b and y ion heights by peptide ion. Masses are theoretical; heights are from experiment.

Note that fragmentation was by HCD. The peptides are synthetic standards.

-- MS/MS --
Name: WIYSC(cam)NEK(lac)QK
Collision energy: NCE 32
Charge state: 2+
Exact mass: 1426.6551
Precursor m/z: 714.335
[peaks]
m/z 147.11 height 303 label y1 | m/z 275.17 height 121 label y2 | m/z 300.17 height 999 label b2 |
m/z 463.23 height 101 label b3 | m/z 475.29 height 572 label y3 | m/z 604.33 height 184 label y4 |
m/z 710.30 height 67 label b5 | m/z 718.37 height 426 label y5 | m/z 824.34 height 9 label b6 |
m/z 878.40 height 7 label y6

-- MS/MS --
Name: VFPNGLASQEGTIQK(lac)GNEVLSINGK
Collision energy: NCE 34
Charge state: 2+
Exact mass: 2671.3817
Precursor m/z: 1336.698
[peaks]
m/z 147.11 height 94 label y1 | m/z 204.13 height 282 label y2 | m/z 318.18 height 878 label y3 |
m/z 431.26 height 318 label y4 | m/z 518.29 height 999 label y5 | m/z 631.38 height 774 label y6 |
m/z 730.45 height 231 label y7 | m/z 859.49 height 181 label y8 | m/z 1030.55 height 505 label y10 |
m/z 1230.67 height 296 label y11 | m/z 1358.73 height 228 label y12 | m/z 1629.88 height 125 label y15

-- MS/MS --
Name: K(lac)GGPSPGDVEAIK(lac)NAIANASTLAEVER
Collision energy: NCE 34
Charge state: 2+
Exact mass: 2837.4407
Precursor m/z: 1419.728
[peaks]
m/z 175.12 height 290 label y1 | m/z 258.14 height 82 label b2 | m/z 304.16 height 136 label y2 |
m/z 315.17 height 287 label b3 | m/z 403.23 height 237 label y3 | m/z 499.25 height 140 label b5 |
m/z 532.27 height 174 label y4 | m/z 596.30 height 41 label b6 | m/z 603.31 height 302 label y5 |
m/z 653.33 height 41 label b7 | m/z 716.39 height 183 label y6 | m/z 768.35 height 174 label b8 |
m/z 817.44 height 154 label y7 | m/z 867.42 height 191 label b9 | m/z 904.47 height 351 label y8 |
m/z 975.51 height 355 label y9 | m/z 996.46 height 127 label b10 | m/z 1067.50 height 178 label b11 |
m/z 1089.55 height 440 label y10 | m/z 1160.59 height 999 label y11 | m/z 1170.61 height 71 label y22^2 |
m/z 1180.58 height 196 label b12 | m/z 1273.67 height 496 label y12 | m/z 1344.71 height 385 label y13 |
m/z 1380.70 height 50 label b13 | m/z 1458.75 height 558 label y14 | m/z 1658.87 height 676 label y15 |
m/z 1771.95 height 196 label y16 | m/z 1842.99 height 208 label y17 | m/z 1972.03 height 122 label y18